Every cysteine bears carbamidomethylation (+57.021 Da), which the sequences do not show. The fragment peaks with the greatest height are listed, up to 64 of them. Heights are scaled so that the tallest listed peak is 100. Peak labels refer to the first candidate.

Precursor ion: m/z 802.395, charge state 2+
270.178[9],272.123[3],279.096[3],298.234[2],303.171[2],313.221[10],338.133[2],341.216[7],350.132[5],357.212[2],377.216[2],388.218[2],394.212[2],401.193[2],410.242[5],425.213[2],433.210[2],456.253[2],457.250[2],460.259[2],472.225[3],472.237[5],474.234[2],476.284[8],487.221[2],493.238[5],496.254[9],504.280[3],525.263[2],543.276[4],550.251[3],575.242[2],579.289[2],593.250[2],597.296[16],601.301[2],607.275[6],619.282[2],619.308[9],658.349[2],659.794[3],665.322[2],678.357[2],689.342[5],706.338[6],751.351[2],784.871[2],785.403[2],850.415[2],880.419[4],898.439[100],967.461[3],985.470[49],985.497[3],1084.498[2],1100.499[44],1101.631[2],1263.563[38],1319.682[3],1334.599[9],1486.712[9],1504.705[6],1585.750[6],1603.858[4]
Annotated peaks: 425.213 (y3 +SYR); 496.254 (y4 +A); 597.296 (y5 +T); 401.193 (y7^2 +GF); 898.439 (y8 +P); 985.470 (y9 +S); 493.238 (y9^2); 1100.499 (y10 +D); 1263.563 (y11 +Y); 1334.599 (y12 +A); 1504.705 (y14 +GL); 270.178 (b3 +VGL); 341.216 (b4 +A); 504.280 (b5 +Y); 619.308 (b6 +D); 706.338 (b7 +S); 579.289 (y5-H2O); 880.419 (y8-H2O); 967.461 (y9-H2O); 601.301 (b6-H2O); 313.221 (a4); 476.284 (a5); 279.096 (int(YD)); 350.132 (int(AYD)); 474.234 (int(PGFTA))
Likeliest peptide: VGLAYDSPGFTASYR (prob. 0.99)
Mods: none
Source protein: Prostaglandin D2 synthase a (GSONMT00019922001, A0A060YCP1)
Protein positions: 25-39

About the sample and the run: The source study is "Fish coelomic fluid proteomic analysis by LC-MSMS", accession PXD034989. Protein cleavage by trypsin. The peptides were measured on timsTOF Pro.